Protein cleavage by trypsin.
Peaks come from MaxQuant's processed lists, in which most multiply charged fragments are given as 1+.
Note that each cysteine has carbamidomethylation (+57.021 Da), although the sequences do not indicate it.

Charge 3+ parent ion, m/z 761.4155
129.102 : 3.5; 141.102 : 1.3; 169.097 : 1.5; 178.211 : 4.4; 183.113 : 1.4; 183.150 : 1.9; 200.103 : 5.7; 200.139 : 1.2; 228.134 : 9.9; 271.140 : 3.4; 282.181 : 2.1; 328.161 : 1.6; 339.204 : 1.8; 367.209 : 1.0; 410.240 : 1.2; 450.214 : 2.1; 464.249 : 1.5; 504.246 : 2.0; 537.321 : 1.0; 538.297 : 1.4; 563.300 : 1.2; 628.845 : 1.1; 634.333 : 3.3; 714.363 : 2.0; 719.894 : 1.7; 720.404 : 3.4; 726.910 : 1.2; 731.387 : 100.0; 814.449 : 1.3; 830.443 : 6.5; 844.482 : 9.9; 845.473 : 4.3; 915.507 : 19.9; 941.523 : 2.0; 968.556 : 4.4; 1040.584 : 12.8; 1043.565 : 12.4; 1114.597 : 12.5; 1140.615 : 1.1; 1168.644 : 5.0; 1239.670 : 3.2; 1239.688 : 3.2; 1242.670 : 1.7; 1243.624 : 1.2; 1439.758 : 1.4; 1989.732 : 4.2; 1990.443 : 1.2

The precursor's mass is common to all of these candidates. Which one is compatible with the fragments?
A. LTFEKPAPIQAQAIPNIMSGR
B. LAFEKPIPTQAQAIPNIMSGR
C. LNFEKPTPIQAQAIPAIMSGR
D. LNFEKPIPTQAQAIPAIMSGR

Answer: C

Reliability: near certain
Annotated peaks: 450.214 -> y4; 563.300 -> y5; 634.333 -> y6; 731.387 -> y7; 844.482 -> y8; 915.507 -> y9; 1043.565 -> y10; 1114.597 -> y11; 1242.670 -> y12; 726.910 -> y14 2+; 228.134 -> b2; 504.246 -> b4; 830.443 -> b7; 464.249 -> b8 2+; 1040.584 -> b9; 1168.644 -> b10; 1239.670 -> b11; 719.894 -> b13 2+; 714.363 -> y7-NH3; 200.139 -> a2; 141.102 -> int(PA-CO); 169.097 -> int(PA); 200.103 -> int(QA); 271.140 -> int(AQA); 282.181 -> int(AIP); 328.161 -> int(QAQ); 339.204 -> int(PIQ); 410.240 -> int(PIQA); 538.297 -> int(PIQAQ)